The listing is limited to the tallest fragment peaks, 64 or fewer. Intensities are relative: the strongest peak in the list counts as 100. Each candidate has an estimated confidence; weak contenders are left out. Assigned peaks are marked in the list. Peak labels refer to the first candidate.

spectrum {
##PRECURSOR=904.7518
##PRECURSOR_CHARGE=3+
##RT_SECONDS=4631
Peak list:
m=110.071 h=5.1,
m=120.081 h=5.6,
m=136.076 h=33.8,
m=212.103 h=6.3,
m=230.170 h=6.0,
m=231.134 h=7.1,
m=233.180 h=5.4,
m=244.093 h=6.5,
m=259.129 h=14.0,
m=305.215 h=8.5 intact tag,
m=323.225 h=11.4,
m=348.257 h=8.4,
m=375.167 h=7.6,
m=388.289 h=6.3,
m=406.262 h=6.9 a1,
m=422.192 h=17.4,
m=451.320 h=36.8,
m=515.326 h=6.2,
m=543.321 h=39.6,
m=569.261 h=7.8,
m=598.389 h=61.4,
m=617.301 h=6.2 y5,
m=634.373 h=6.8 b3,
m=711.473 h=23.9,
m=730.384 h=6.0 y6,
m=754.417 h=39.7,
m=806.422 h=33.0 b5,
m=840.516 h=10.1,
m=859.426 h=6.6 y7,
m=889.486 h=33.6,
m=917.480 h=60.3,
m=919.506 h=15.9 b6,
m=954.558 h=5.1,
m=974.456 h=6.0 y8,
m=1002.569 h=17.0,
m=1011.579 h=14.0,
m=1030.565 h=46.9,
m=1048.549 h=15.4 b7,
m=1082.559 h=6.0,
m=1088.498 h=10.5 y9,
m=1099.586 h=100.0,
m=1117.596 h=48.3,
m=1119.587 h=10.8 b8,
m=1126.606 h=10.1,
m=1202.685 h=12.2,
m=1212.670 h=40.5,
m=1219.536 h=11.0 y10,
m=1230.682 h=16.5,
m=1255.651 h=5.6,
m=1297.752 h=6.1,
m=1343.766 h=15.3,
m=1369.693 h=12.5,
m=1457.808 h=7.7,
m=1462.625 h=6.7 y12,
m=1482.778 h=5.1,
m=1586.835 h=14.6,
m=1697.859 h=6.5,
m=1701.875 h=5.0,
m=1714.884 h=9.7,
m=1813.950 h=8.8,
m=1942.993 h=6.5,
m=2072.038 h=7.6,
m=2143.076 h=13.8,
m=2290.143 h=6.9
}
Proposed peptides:
* (tmtpro)-ETVGDLEAMNEMNDELQENAR 90%
Modifications: a TMTpro tag on the N-terminus; Calculated mass: 2711.2339 Da; Observed mass: 2711.234 Da; Order not shown by the fragments: E1-V3, G4-D5, N10-E11, Q17-R21

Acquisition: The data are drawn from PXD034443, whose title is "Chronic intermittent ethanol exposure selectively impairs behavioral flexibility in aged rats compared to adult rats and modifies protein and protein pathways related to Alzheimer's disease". Derived from Rattus norvegicus. For digestion, trypsin was used. MS instrument: Q Exactive HF.